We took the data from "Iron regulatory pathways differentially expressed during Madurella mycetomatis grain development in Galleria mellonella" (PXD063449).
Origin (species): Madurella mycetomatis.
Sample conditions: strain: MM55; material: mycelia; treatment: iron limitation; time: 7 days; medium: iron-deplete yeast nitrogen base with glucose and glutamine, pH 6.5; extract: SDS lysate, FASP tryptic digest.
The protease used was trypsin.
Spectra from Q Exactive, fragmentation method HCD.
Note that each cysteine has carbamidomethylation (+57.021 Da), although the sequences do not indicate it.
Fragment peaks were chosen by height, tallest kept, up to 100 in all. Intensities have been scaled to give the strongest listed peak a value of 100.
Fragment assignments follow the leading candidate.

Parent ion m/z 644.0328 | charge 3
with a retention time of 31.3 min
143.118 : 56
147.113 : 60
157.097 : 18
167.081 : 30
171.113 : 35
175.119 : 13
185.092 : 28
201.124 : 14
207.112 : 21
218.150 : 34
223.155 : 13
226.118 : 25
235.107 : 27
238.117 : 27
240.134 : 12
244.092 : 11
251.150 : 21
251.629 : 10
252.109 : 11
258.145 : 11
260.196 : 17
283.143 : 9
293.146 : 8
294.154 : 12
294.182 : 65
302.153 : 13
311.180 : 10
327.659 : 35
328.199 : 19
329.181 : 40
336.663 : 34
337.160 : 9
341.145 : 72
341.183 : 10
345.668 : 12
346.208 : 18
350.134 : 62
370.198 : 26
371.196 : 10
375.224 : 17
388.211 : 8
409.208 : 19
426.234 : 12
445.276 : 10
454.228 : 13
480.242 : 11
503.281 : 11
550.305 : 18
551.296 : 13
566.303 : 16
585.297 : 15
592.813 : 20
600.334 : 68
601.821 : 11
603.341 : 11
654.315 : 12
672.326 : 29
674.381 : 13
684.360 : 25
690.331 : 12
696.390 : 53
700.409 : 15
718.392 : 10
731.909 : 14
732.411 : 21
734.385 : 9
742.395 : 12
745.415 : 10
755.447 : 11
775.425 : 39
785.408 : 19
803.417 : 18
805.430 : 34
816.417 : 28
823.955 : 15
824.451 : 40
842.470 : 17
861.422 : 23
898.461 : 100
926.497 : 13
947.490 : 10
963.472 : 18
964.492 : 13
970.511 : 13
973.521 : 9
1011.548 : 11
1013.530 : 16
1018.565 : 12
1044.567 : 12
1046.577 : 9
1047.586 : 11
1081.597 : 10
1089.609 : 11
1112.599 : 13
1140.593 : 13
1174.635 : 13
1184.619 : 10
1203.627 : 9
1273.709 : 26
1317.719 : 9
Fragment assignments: 147.113 is y1 | 143.118 is a2 | 696.390 is y15++ | 329.181 is y3-NH3 | 775.425 is y17++ | 171.113 is b2 | 218.150 is y2 | 226.118 is int(APG) | 732.411 is y16++ 13C | 328.199 is y3-H2O | 346.208 is y3 | 550.305 is int(PGRPAA) | 842.470 is y9 | 566.303 is int(PSAPGR) | 823.955 is y18++ | 201.124 is y2-NH3 | 731.909 is y16++ | 674.381 is y7 | 240.134 is int(PAA) | 258.145 is int(GTV) | 603.341 is y6 | 1081.597 is y12 | 445.276 is y4 | 745.415 is y8 | 311.180 is int(PGR)
Top hit: GILPSAPGRPAAPAAGTVQAK
Estimated confidence: 0.99
Theoretical neutral mass: 1929.0796 Da
Precursor error: -1.6 ppm
Bonds covered: 14 of 20
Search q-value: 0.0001
From protein: Respiration factor 2 (MMYC01_210448, A0A175VNP0)
Probably co-isolated: HLHNTSLYFSEPQDLK/3 at m/z 643.65, with 251.150 is b2 | 260.196 is y2 | 375.224 is y3 | 388.211 is b3 | 503.281 is y4 | 600.334 is y5 | 690.331 is b6 | 803.417 is b7 | 963.472 is y8